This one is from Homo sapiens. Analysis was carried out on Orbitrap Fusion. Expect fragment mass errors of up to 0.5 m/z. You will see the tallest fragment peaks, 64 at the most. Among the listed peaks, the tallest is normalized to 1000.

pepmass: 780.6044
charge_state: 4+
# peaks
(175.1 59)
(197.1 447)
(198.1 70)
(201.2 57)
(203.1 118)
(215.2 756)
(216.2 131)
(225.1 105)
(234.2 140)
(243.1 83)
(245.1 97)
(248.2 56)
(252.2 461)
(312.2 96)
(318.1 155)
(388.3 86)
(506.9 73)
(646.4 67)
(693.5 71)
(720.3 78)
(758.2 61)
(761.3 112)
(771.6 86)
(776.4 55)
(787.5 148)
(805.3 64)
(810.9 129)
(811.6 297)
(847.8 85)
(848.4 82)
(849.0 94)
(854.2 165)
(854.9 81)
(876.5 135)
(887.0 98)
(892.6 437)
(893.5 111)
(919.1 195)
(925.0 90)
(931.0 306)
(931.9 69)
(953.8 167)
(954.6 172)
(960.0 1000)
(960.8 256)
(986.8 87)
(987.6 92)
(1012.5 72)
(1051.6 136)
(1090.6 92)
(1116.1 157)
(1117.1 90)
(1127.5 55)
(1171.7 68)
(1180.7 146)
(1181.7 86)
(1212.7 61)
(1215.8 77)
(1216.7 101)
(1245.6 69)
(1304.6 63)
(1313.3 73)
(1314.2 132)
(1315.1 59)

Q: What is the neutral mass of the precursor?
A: 3118.388 Da. Working: subtract the proton mass 1.00728 from the m/z, then multiply by 4.

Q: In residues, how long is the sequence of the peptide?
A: A total of 26 residues.

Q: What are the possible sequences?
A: EISDDEAEEEK[Label:13C(6)15N(2)]GEK[Label:13C(6)15N(2)]EEEDK[Label:13C(6)15N(2)]DDEEK[Label:13C(6)15N(2)]PK[Label:13C(6)15N(2)] [0.99]

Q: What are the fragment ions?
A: 215.2 -> a2+, 225.1 -> b2-H2O+, 234.2 -> y2-H2O+, 243.1 -> b2+, 252.2 -> y2+, 312.2 -> b3-H2O+, 388.3 -> y3+, 506.9 -> y8++, 646.4 -> y5+, 693.5 -> y11++, 758.2 -> y12++, 761.3 -> y6+, 776.4 -> parent-H2O++++, 854.2 -> y21+++, 876.5 -> y7+, 892.6 -> y22+++, 919.1 -> y15++, 931.0 -> y23+++, 960.0 -> y24+++, 986.8 -> y16++, 1012.5 -> y8+, 1051.6 -> y17++, 1116.1 -> y18++, 1127.5 -> y9+, 1180.7 -> y19++

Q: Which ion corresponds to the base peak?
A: Peak at m/z 960.0, assigned y24+++: the last 24 residues (SDDEAEEEKGEKEEEDKDDEEKPK), charge 3+.

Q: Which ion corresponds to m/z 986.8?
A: The signal at m/z 986.8 corresponds to y16++, namely the last 16 residues (KGEKEEEDKDDEEKPK), charge 2+.